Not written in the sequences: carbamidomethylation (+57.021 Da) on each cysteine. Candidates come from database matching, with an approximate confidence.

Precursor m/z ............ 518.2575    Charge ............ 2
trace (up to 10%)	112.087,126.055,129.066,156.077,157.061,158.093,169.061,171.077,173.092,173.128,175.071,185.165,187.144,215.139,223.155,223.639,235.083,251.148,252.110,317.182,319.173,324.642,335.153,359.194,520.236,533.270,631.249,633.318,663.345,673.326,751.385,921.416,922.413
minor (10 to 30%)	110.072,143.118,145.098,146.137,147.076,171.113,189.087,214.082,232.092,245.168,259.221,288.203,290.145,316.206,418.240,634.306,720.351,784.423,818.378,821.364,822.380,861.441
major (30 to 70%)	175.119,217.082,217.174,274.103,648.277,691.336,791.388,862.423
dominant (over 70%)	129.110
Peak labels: 175.119 is y1 +R; 319.173 is y3 +GS; 418.240 is y4 +V; 533.270 is y5 +D; 691.336 is y7 +GT; 861.441 is y9 +GL; 175.071 is b2 +SS; 232.092 is b3 +G; 158.093 is y1-NH3; 673.326 is y7-H2O; 157.061 is b2-H2O; 214.082 is b3-H2O; 147.076 is a2; 274.103 is int. GTD; 112.087 is imm(R-NH3)
Plausible peptides: {"SSGLGTDVGSR": "near certain"}
PTMs: none
Formula: C40H70N14O18
Calculated mass: 1034.4993 Da
Precursor error: +1.2 ppm
Share of listed intensity explained: 29%
Cleavages seen: 7 of 10
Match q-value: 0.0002
Organism: Homo sapiens

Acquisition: Sample from Homo sapiens. Sample details: material: brain tissue, entorhinal cortex; clinical group: Alzheimer's disease (Braak stage III-IV); extract: NAS-d3 chemical acetylation, unenriched peptides (global proteome and acetylome). The proteins had been digested by trypsin. The fragmentation method was HCD, and the measurements were made on Q Exactive HF.